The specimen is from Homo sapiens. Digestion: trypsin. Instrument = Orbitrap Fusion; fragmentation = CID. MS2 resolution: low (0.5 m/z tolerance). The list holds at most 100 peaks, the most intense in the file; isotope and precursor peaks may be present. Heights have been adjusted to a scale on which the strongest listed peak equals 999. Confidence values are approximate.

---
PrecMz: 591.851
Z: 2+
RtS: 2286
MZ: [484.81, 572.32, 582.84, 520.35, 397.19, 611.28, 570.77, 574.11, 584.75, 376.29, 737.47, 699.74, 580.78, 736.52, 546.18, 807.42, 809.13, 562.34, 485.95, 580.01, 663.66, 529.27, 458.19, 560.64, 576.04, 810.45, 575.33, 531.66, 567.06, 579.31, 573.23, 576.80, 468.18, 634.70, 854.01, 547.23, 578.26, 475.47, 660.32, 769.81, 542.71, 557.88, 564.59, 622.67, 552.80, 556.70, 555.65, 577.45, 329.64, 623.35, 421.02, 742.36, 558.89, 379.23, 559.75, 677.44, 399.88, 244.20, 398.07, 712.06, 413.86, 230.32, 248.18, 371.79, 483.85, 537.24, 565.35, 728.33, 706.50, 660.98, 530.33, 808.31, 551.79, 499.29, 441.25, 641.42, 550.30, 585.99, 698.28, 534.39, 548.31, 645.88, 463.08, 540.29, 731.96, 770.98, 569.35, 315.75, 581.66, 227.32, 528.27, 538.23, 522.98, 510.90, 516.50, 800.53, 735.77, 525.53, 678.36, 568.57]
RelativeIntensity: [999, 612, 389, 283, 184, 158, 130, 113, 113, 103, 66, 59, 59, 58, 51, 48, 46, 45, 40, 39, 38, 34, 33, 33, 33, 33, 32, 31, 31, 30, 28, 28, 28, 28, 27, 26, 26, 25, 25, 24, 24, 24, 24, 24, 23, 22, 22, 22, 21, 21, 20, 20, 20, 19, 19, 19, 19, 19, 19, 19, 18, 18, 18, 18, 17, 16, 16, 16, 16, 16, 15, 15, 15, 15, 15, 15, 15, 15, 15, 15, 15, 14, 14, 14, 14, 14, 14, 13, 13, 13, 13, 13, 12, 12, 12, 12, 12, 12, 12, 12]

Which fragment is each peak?
y1+ 376.29
y2+ 475.47
y6++ 484.81
y7++ 520.35
y3+ 572.32
y3+ iso1 573.23
precursor-H2O++ 582.84
b5+ 611.28
b7+ 807.42
b7+ iso1 808.31

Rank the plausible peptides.
[Acetyl]-TAPEK[Acetyl]PVK[TMT6plex] (confidence 95%)